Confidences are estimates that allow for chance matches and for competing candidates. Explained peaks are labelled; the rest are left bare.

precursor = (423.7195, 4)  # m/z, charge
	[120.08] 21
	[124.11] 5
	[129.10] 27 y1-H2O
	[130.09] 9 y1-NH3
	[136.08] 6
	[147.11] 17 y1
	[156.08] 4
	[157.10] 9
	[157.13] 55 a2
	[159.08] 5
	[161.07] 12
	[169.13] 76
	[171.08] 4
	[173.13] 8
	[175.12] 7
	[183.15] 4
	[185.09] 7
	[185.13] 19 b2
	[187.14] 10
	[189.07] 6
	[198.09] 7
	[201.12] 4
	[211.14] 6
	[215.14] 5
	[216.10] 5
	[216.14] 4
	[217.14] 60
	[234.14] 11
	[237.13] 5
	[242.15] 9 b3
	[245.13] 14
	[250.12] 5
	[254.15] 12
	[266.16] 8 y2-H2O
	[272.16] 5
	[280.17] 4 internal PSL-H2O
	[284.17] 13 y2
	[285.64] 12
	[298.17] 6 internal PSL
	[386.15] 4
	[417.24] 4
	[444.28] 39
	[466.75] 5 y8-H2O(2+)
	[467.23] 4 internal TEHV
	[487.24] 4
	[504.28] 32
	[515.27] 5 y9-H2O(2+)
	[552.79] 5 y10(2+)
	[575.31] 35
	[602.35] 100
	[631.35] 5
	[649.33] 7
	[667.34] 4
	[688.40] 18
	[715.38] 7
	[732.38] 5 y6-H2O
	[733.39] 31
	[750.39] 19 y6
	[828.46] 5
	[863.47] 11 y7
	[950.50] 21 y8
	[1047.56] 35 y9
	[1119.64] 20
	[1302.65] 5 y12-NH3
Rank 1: ALGMNTGPSLTEHVHK (confidence 99%)
Formula: C72H118N22O23S | Calculated monoisotopic mass: 1690.8461 Da | Explained intensity: 30% | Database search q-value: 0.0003 | Species: Nematostella vectensis | Order not fixed by the main ion series: A1-L2, M4-T6, T11-V14

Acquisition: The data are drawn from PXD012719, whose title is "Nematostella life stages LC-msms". Origin (species): Nematostella vectensis. The digest was prepared with trypsin. Source instrument: Q Exactive. Fragment peaks have been charge-reduced to 1+ wherever their charge could be determined.